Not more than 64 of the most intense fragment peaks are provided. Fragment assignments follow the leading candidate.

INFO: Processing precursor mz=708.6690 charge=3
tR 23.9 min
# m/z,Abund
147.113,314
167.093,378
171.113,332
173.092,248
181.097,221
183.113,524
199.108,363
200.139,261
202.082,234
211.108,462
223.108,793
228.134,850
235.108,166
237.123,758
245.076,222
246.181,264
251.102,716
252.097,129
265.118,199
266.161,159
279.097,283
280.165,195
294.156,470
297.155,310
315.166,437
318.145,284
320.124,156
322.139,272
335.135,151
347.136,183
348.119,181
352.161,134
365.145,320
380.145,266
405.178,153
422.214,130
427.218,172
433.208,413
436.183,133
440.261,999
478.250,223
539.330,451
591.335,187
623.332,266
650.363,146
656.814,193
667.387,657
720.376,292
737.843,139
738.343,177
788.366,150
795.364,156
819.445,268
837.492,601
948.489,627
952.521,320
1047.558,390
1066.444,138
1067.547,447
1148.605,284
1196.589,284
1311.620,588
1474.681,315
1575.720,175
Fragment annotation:
y1 +K	147.113
y2 +V	246.181
y3 +H[+57.0215]	440.261
y4 +V	539.330
y5 +Q	667.387
y7 +GI	837.492
y8 +D	952.521
y9 +D	1067.547
y10 +E	1196.589
y11 +D	1311.620
y12 +Y	1474.681
y12++	737.843
y13 +T	1575.720
y13++	788.366
b2 +IN	228.134
b3 +S	315.166
y5-NH3	650.363
b2-NH3	211.108
b3-H2O	297.155
b7-H2O	795.364
a2	200.139
internal GI	171.113
internal AT	173.092
internal NS	202.082
internal SY-CO	223.108
internal YA	235.108
internal TY-CO	237.123
internal DE	245.076
internal SY	251.102
internal TY	265.118
internal VH[+57.0215]-CO	266.161
internal YD	279.097
internal VH[+57.0215]	294.156
internal SYA	322.139
internal NSY-H2O	347.136
internal NSY	365.145
internal TYD	380.145
internal QVH[+57.0215]	422.214
internal NSYA	436.183
y12++ isotope	738.343
Peptide candidates:
- INSYATYDEDDGIQVH[+57.0215]VK (probable, 90%)
Mass error: +2.1 ppm; Source protein: Uncharacterized protein (RIL182_01434, C7GGY8); Taxon: Roseburia intestinalis; Neutral mass: 2122.985 Da; Residues whose order the peaks leave open: I1-N2, Y4-A5, G12-I13

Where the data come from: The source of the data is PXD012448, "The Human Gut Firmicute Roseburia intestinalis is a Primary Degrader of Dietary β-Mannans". Taxon: Roseburia intestinalis L1-82. Experimental condition: strain: L1-82; genome: PRJNA30005; medium: YCFA with 0.5% acetylated galactoglucomannan; time: mid-exponential phase. enzyme=trypsin. Setup: Q Exactive, HCD.